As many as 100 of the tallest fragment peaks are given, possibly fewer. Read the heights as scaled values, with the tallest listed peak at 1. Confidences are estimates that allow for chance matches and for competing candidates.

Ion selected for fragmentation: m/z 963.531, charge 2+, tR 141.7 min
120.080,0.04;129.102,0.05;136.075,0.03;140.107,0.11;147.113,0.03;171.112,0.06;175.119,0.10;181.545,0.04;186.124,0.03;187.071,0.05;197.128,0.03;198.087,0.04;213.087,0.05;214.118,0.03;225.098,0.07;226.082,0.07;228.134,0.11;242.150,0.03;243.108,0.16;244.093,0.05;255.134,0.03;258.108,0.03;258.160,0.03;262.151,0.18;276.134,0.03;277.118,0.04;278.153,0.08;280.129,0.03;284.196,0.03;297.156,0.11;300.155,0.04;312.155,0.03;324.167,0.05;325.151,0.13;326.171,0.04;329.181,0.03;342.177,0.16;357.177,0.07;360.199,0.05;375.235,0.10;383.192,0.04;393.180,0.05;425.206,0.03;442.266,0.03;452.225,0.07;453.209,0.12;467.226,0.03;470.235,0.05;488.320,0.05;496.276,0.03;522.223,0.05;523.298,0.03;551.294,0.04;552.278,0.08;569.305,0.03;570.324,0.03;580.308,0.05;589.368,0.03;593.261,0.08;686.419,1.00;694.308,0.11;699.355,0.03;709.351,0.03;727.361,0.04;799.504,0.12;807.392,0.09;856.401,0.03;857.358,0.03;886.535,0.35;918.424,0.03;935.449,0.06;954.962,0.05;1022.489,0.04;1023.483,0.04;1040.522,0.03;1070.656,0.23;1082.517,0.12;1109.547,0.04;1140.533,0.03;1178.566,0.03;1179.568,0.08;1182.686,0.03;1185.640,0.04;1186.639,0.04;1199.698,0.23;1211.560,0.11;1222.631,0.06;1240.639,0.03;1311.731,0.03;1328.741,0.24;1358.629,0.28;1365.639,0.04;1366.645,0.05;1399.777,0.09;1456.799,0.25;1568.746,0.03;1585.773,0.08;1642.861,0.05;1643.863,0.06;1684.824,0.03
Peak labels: 686.419 (y6); 886.535 (y8); 1456.799 (y13); 1328.741 (y11); 1199.698 (y10); 1070.656 (y9); 262.151 (y2); 799.504 (y7); 228.134 (internal GLG); 375.235 (y3); 175.119 (y1); 1399.777 (y12); 226.082 (internal GEG-18); 357.177 (internal GLGE); 1643.863 (y15 M+1); 1222.631 (b12-18); 171.112 (b2); 187.071 (internal GE); 244.093 (internal GEG); 488.320 (y4); 1642.861 (y15); 580.308 (b7-18); 300.155 (internal LGE); 1109.547 (b11-18); 727.361 (b8); 1240.639 (b12); 1040.522 (b10); 589.368 (y5); 709.351 (b8-18); 856.401 (b9); 258.108 (internal EGA); 284.196 (b3)
Peptide candidates: {"LGLGEGAEEK(prop)SIPTLISR": 0.90}
Molecular formula: C84H144N22O29 | Cleavages seen: 15 of 17 | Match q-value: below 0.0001 | Source protein: Regulator of chromosome condensation (RCC1, P18754) | Residues: 326-343 | Taxon: Homo sapiens | Neutral mass: 1925.047 Da | Residues the ladder does not order: L1-G2, G4-E5

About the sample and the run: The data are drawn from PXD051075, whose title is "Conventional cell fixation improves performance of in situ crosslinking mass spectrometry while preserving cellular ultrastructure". Species in the dataset: Escherichia coli and Homo sapiens. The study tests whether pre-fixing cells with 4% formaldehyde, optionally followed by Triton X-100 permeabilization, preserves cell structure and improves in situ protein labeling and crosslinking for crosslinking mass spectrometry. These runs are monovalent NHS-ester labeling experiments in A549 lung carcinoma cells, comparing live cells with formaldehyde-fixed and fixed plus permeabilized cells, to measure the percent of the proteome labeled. Sample details: strain: A549; material: cells; treatment: 4% formaldehyde fixation; dose: 1 mM labeling reagent; time: 30 min labeling; medium: Ham's F-12K with 10% FBS. The peptides result from digestion with trypsin. Instrument: Orbitrap Eclipse; fragmentation: HCD.